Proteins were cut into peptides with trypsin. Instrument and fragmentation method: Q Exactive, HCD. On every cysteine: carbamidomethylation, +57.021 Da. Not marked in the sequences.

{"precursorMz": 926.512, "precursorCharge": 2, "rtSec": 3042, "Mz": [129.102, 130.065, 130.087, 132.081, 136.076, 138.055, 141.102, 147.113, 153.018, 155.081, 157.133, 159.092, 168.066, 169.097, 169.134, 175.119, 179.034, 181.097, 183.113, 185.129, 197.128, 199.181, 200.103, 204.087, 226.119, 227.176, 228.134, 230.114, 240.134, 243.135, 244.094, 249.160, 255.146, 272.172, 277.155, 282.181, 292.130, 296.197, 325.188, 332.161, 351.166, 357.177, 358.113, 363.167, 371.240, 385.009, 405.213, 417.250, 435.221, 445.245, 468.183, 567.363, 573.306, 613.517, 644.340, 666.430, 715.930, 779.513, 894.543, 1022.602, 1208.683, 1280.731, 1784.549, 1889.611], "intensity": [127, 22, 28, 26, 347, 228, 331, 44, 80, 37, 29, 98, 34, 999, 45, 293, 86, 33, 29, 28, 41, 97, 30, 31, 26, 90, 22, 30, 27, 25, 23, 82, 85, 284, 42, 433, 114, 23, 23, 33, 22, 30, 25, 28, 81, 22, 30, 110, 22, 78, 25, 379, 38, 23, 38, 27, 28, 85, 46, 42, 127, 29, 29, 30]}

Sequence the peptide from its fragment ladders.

Precursor m/z 926.512 at 2+ works out to 1851.009 Da neutral mass.

y series | from C-terminus | start H2O + H+ (19.018):
y1 175.119: +156.101 = R
y2 272.172: +97.053 = P
y3 371.240: +99.068 = V
y5 567.363: +196.123 = a mass that would fit P + V
y6 666.430: +99.067 = V
y7 779.513: +113.083 = L/I
y8 894.543: +115.030 = D
y9 1022.602: +128.059 = Q
y10 1208.683: +186.081 = W
Taking the last y ion from MH+ leaves 643.33 = a gap (residues unknown)

In the b series, reading runs from the N-terminus and begins at a proton (1.007):
b2 169.097: +168.090 = a mass that would fit A + P
b3 282.181: +113.084 = L/I
b4 445.245: +163.064 = Y
b5 573.306: +128.061 = Q
b6 644.340: +71.034 = A

Result: (168.090 Da)LYQAWQDLV(196.123 Da)VPR, incomplete where a mass is shown. Read L as L or I.

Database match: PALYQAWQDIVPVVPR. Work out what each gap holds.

The gap of 168.090 is PA, calculated 168.090.
The gap of 196.123 is PV, calculated 196.121.
Whole peptide: calculated 1851.004 Da, measured 1851.009.

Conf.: 0.99
Fragment ions: 136.076 Imm-Y | 141.102 a_2 | 157.133 int AL-CO | 159.092 Imm-W | 169.097 b_2 | 169.134 int VP-CO | 175.119 y_1 | 185.129 int AL | 197.128 int VP | 200.103 int QA | 244.094 int QD | 249.160 int LY-CO | 255.146 y_2-NH3 | 272.172 y_2 | 277.155 int LY | 282.181 b_3 | 292.130 int YQ | 296.197 int VPV | 357.177 int QDI | 363.167 int YQA | 371.240 y_3 | 405.213 int LYQ | 417.250 a_4 | 445.245 b_4 | 567.363 y_5 | 573.306 b_5 | 644.340 b_6 | 666.430 y_6 | 779.513 y_7 | 894.543 y_8 | 1022.602 y_9 | 1208.683 y_10